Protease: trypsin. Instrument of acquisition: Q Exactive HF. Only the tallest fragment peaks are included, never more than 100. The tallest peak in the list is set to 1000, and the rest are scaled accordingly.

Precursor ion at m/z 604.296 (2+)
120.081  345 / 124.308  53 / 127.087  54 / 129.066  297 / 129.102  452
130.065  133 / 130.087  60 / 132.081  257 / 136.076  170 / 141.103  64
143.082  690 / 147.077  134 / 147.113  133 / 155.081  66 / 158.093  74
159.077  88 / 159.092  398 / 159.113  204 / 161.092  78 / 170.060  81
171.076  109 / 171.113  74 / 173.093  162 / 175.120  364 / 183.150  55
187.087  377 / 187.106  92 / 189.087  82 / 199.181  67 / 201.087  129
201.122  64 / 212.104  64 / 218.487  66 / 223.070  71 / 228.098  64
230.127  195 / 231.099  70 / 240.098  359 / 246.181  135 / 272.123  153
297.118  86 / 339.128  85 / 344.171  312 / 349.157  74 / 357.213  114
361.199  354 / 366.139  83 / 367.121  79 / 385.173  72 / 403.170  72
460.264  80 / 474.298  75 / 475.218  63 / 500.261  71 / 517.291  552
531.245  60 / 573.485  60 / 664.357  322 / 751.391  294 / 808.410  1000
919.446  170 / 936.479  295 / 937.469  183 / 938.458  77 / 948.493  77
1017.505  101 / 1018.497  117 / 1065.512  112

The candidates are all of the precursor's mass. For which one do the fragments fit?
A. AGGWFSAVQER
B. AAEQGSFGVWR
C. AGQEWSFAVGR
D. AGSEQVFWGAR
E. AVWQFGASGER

(B)
The b and y ions that match come to 2 for A, 11 for B, 2 for C, 2 for D and 2 for E.

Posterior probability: 0.99
Fragment ions: imm. F 120.081, b2 143.082, y1-NH3 158.093, imm. W 159.092, int AE-CO 173.093, y1 175.120, int AE 201.087, b3 272.123, y2-NH3 344.171, y2 361.199, y3 460.264, y4-NH3 500.261, y4 517.291, y5 664.357, y6 751.391, y7 808.410, y8-NH3 919.446, y8 936.479, y9 1065.512